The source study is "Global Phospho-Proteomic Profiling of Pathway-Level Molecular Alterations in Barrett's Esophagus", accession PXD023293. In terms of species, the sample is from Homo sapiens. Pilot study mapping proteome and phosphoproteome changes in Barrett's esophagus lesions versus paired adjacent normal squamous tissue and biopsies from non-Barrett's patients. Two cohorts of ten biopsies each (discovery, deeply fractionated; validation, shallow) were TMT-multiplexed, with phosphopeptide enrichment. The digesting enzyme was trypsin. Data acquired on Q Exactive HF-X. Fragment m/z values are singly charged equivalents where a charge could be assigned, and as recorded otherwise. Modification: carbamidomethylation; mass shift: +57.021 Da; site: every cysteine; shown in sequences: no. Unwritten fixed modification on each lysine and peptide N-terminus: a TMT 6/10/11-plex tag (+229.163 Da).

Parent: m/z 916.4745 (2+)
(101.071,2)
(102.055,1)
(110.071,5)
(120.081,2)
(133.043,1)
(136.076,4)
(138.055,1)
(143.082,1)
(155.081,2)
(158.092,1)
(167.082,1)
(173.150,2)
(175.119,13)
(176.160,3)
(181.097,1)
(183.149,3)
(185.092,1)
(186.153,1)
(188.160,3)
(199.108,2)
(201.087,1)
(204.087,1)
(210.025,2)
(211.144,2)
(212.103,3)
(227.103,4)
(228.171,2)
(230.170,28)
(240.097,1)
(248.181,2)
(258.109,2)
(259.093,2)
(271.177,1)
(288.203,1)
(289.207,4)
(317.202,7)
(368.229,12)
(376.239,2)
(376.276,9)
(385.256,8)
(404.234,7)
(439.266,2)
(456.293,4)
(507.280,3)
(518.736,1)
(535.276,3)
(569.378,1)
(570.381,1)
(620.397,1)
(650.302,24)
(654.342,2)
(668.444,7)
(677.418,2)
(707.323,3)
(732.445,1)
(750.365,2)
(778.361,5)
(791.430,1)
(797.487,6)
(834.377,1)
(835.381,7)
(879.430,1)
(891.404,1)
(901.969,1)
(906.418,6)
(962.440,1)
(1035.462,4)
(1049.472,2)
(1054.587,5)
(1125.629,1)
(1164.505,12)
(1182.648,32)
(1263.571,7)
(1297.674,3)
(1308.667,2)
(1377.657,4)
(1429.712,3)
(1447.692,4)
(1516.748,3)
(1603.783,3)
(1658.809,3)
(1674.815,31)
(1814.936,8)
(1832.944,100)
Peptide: SSMDGAGAEEVLAPLR, probability 99%
Mods: only the fixed ones
Formula: C74[13C]4H131N20[15N]O27S
Calculated mass: 1830.9349 Da
Precursor error: -0.2 ppm
Matched intensity: 51%
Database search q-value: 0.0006
Protein match: Glycine--tRNA ligase (GARS1, P41250)
Protein positions: 53-68
Explained peaks:
| m/z | ion |
|---|---|
| 102.055 | E immonium |
| 158.092 | y1-NH3 |
| 175.119 | y1 |
| 183.149 | int(PL-CO) |
| 201.087 | int(AE) |
| 211.144 | int(PL) |
| 230.170 | tag ion |
| 240.097 | int(GAE-H2O) |
| 258.109 | int(GAE) |
| 259.093 | int(EE) |
| 271.177 | y2-NH3 |
| 288.203 | y2 |
| 289.207 | a1 |
| 317.202 | b1 |
| 368.229 | y3-NH3 |
| 376.239 | a2 |
| 385.256 | y3 |
| 404.234 | b2 |
| 439.266 | y4-NH3 |
| 456.293 | y4 |
| 507.280 | a3 |
| 535.276 | b3 |
| 569.378 | y5 |
| 650.302 | b4 |
| 668.444 | y6 |
| 707.323 | b5 |
| 750.365 | a6 |
| 778.361 | b6 |
| 797.487 | y7 |
| 835.381 | b7 |
| 906.418 | b8 |
| 1035.462 | b9 |
| 1054.587 | y10 |
| 1125.629 | y11 |
| 1164.505 | b10 |
| 1182.648 | y12 |
| 1263.571 | b11 |
| 1297.674 | y13 |
| 1447.692 | b13 |